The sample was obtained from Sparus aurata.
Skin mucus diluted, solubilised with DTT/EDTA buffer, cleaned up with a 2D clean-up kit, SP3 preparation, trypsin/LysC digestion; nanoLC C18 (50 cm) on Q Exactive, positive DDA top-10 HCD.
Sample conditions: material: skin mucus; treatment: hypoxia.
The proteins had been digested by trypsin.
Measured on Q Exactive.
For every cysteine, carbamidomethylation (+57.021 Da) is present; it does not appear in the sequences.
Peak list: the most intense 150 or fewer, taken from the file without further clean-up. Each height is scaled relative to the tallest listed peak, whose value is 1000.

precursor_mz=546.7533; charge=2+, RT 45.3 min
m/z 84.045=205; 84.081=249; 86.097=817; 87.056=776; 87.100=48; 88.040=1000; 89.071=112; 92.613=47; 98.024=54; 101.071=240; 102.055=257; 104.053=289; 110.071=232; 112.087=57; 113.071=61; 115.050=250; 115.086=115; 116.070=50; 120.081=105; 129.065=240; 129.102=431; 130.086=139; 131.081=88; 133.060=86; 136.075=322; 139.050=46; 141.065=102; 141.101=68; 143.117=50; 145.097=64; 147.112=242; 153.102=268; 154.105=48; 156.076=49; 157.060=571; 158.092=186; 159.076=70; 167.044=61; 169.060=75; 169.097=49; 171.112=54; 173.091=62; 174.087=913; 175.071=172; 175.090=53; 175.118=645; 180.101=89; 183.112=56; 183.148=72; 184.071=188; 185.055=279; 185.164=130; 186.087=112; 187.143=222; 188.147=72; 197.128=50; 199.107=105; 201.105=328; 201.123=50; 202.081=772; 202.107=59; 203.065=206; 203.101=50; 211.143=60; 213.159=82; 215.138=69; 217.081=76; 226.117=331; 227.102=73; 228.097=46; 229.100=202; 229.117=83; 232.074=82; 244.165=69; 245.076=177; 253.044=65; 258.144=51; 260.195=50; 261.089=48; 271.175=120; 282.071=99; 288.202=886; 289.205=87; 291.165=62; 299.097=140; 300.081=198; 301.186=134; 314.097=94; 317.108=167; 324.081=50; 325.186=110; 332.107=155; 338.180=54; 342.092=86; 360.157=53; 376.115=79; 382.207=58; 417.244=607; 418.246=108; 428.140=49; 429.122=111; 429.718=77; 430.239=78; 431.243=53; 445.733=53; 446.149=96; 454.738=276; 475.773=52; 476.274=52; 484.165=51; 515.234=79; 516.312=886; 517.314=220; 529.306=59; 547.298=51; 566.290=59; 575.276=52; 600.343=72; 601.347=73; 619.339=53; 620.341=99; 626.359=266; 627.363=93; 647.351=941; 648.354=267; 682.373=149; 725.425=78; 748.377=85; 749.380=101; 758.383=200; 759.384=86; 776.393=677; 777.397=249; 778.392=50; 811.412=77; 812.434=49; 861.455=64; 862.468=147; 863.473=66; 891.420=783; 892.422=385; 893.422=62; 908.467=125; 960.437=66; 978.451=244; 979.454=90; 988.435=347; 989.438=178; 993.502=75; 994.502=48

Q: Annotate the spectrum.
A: 84.045 -> immonium E-H2O; 86.097 -> immonium L/I; 87.056 -> a_1; 87.100 -> immonium L/I iso1; 88.040 -> immonium D; 102.055 -> immonium E; 104.053 -> immonium M; 112.087 -> immonium R-NH3; 158.092 -> y_1-NH3; 174.087 -> a_2; 175.071 -> int SD-CO; 175.090 -> a_2 iso1; 175.118 -> y_1; 184.071 -> b_2-H2O; 185.055 -> b_2-NH3; 201.123 -> int VE-CO; 202.081 -> b_2; 203.065 -> int SD; 217.081 -> int DE-CO; 229.117 -> int VE; 245.076 -> int DE; 261.089 -> int EM; 271.175 -> y_2-NH3; 288.202 -> y_2; 289.205 -> y_2 iso1; 299.097 -> b_3-H2O; 300.081 -> b_3-NH3; 314.097 -> int SDE-H2O; 317.108 -> b_3; 332.107 -> int SDE; 360.157 -> int EMV; 376.115 -> int DEM; 417.244 -> y_3; 418.246 -> y_3 iso1; 428.140 -> b_4-H2O; 429.122 -> b_4-NH3; 446.149 -> b_4; 516.312 -> y_4; 517.314 -> y_4 iso1; 647.351 -> y_5; 648.354 -> y_5 iso1; 758.383 -> y_6-H2O; 759.384 -> y_6-H2O iso1; 776.393 -> y_6; 777.397 -> y_6 iso1; 891.420 -> y_7; 892.422 -> y_7 iso1; 893.422 -> y_7 iso2; 960.437 -> y_8-H2O; 978.451 -> y_8; 979.454 -> y_8 iso1

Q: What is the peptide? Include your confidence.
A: NSDEMVELR
How sure: confident

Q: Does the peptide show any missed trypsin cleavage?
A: No missed cleavages.

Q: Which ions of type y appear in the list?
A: y1, y2, y3, y4, y5, y6, y7 and y8.

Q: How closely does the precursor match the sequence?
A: Computed m/z 546.7531, giving +0.3 ppm error.

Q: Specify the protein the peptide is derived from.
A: Heterogeneous nuclear ribonucleoprotein K (HNRNPK, A0A671V346), residues 38 to 46.